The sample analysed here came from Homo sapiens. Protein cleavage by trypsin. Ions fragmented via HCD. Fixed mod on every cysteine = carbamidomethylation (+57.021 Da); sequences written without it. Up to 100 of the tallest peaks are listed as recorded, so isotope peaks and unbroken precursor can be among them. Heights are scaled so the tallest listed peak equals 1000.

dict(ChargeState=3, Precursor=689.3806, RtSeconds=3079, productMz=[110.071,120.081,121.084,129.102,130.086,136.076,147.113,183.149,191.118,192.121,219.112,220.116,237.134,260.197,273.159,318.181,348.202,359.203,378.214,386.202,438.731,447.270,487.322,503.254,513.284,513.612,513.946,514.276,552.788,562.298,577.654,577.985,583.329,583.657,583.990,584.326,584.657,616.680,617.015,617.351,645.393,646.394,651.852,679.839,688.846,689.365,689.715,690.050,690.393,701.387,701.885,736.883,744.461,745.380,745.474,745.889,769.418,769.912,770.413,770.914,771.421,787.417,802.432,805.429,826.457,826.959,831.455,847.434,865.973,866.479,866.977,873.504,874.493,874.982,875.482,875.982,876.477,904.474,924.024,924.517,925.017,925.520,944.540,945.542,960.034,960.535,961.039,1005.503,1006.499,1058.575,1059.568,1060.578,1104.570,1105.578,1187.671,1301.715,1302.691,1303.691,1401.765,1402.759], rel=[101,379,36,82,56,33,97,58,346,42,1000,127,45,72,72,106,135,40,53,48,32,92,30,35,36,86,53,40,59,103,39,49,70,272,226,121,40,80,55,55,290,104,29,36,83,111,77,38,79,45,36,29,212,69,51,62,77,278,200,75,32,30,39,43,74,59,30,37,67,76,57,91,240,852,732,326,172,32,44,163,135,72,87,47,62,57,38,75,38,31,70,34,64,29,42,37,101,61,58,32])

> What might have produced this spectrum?
FAVPLHVDKN(+0.98)AEVGTNLIK - firm

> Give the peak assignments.
147.113 = y1, 260.197 = y2, 487.322 = y4, 645.393 = y6, 744.461 = y7, 873.504 = y8, 944.540 = y9, 1059.568 = y10, 1187.671 = y11, 1302.691 = y12, 651.852 = y12^2, 1401.765 = y13, 701.387 = y13^2, 769.912 = y14^2, 826.457 = y15^2, 874.982 = y16^2, 583.657 = y16^3, 924.517 = y17^2, 616.680 = y17^3, 960.034 = y18^2, 219.112 = b2, 318.181 = b3, 847.434 = b16^2, 129.102 = y1-18, 130.086 = y1-17, 865.973 = y16-18^2, 1104.570 = b10-18, 552.788 = b10-18^2, 191.118 = a2, 237.134 = HV internal, 348.202 = PLH internal, 386.202 = GTNL internal, 447.270 = VPLH internal, 562.298 = PLHVD internal, 690.393 = PLHVDK internal, 110.071 = immonium H, 120.081 = immonium F, 121.084 = immonium F 13C, 192.121 = a2 13C, 220.116 = b2 13C, 583.990 = y16^3 13C, 584.326 = y16^3 13C2, 584.657 = y16^3 13C3, 617.015 = y17^3 13C, 617.351 = y17^3 13C2, 646.394 = y6 13C, 701.885 = y13^2 13C, 770.413 = y14^2 13C, 770.914 = y14^2 13C2, 771.421 = y14^2 13C3, 826.959 = y15^2 13C, 866.479 = y16-18^2 13C, 866.977 = y16-18^2 13C2, 875.482 = y16^2 13C, 875.982 = y16^2 13C2, 876.477 = y16^2 13C3, 925.017 = y17^2 13C, 925.520 = y17^2 13C2, 945.542 = y9 13C, 960.535 = y18^2 13C, 961.039 = y18^2 13C2, 1060.578 = y10 13C, 1105.578 = b10-18 13C, 1303.691 = y12 13C, 1402.759 = y13 13C